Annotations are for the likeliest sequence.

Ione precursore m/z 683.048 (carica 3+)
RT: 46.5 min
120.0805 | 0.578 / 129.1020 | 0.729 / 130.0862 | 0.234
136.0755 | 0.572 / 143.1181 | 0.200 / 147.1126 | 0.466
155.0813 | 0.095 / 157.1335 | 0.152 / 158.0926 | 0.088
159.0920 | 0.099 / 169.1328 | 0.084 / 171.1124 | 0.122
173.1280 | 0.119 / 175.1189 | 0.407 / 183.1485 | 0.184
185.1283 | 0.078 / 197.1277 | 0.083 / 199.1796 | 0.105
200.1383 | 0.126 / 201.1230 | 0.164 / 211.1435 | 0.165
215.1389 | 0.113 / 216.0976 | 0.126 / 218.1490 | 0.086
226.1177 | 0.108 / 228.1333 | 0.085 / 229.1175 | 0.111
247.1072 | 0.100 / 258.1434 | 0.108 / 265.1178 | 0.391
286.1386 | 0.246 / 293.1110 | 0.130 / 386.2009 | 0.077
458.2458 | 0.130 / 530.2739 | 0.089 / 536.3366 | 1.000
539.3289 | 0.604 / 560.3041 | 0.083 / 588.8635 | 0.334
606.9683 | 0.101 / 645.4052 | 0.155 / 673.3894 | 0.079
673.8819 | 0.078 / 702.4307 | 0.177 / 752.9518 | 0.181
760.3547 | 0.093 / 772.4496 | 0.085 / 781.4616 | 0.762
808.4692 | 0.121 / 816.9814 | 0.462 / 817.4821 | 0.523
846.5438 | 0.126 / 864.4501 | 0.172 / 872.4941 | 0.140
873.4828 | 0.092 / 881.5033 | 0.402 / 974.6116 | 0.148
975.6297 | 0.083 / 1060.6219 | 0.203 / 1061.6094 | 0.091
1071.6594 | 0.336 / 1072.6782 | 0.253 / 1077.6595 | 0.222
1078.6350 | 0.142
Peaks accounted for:
m/z 175.1189: y1 +R
m/z 1077.6595: y10
m/z 539.3289: y10^2
m/z 588.8635: y11^2 +V
m/z 645.4052: y12^2 +L
m/z 702.4307: y13^2 +N
m/z 752.9518: y14^2 +T
m/z 781.4616: y15^2 +G
m/z 816.9814: y16^2 +A
m/z 881.5033: y17^2 +E
m/z 286.1386: b3 +DGI
m/z 158.0926: y1-NH3
m/z 1060.6219: y10-NH3
m/z 772.4496: y15-H2O^2
m/z 808.4692: y16-NH3^2
m/z 872.4941: y17-H2O^2
m/z 258.1434: a3
m/z 386.2009: internal GTNL
m/z 817.4821: y16^2 M+1
Ranking:
#1 DGIEAGTNLVPVSVPRPVAR [0.90]
Formula: C89H151N27O28
Share of listed intensity explained: 38%
Bonds covered: 9 of 19
Order not fixed by the main ion series: D1-I3, P11-A19

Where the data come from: The specimen is from Arabidopsis thaliana. The study examines how Rubisco large subunit (RbcL) in Arabidopsis is processed at its N-terminus by chloroplast aminopeptidases (MetAP1C, AMPP2) and the acetyltransferase GNAT7. It asks how disrupting this pathway affects Rubisco assembly, stimulation and stability. This dataset is a quantitative proteome analysis related to AMPP2. Proteolysis was carried out with trypsin. Fragment spectra were generated by HCD and measured on Orbitrap Exploris 480.